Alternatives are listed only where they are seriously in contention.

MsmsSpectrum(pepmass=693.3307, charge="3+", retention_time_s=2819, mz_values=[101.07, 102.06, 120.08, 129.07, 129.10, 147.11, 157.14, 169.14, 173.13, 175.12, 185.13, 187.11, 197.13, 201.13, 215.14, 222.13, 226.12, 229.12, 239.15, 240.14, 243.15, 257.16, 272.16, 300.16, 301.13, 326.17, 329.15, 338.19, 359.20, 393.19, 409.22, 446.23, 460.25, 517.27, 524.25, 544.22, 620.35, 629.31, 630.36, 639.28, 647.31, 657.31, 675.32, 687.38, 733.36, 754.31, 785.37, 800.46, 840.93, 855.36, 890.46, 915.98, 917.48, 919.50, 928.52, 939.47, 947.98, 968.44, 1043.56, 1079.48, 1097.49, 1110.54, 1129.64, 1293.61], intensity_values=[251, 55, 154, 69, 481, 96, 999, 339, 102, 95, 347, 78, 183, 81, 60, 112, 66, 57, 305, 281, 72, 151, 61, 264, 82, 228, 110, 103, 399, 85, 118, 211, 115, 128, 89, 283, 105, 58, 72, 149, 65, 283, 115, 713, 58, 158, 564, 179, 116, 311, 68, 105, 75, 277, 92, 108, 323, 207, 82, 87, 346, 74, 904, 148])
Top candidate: HYNEIQPVELTDDDFSR (confidence 99%)
Mods: none | Calculated monoisotopic mass: 2076.9389 Da | Precursor error: +15.1 ppm
Annotated peaks:
175.12	y1 +R
409.22	y3 +FS
524.25	y4 +D
639.28	y5 +D
754.31	y6 +D
855.36	y7 +T
968.44	y8 +L
1097.49	y9 +E
1293.61	y11 +PV
647.31	y11++
301.13	b2 +HY
544.22	b4 +NE
657.31	b5 +I
785.37	b6 +Q
393.19	b6++
1110.54	b9 +PVE
1079.48	y9-H2O
629.31	a5
326.17	PVE internal
101.07	immonium Q
102.06	immonium E
120.08	immonium F
Probably co-isolated: AIDVNKFESM[Oxidation]QIGLASPDK/3 at m/z 693.69, with y1 147.11, b2 185.13, b3 300.16, y3 359.20, y4 446.23, y5 517.27, y6 630.36, y7 687.38, y8 800.46, b8 917.48, y9 928.52

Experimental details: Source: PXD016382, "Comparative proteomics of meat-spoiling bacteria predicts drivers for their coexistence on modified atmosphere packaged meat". Experimental condition: material: bacterial cells; medium: meat simulation medium; time: exponential growth phase. Proteins were digested with trypsin. Instrument and fragmentation method: Q Exactive HF-X, HCD.